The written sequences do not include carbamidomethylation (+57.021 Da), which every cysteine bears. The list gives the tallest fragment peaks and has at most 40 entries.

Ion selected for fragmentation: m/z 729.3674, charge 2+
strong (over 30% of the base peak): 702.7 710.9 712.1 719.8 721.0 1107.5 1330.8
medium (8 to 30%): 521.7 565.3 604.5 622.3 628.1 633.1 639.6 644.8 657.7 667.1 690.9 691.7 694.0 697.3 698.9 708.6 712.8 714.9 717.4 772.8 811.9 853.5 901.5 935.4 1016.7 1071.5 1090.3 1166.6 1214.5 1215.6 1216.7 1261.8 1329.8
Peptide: KDSGFTTVVGDGFK [90%]
PTMs: none
Formula: C65H100N16O22
Monoisotopic mass: 1456.7198 Da
Matched intensity: 14%
Bonds covered: 5 of 13
Protein match: 23 kDa subunit of oxygen evolving system of photosystem II (KP509_27G052700, A0A8T2RIV1)
Taxon: Ceratopteris richardii
Ions assigned:
b11 1107.5
y6 622.3
y13 1329.8
b9 935.4
y12 1214.5
y12 13C 1215.6

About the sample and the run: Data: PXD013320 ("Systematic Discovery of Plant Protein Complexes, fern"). Taxon: Ceratopteris richardii. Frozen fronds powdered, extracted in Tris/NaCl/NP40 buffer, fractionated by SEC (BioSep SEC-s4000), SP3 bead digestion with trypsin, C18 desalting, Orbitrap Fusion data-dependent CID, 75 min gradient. Recorded for this sample: run type: fraction series; material: frond extract; extract: native extract, size exclusion chromatography. enzyme=trypsin. Acquisition was done on Orbitrap Fusion. Fragment m/z values are accurate only to about 0.5.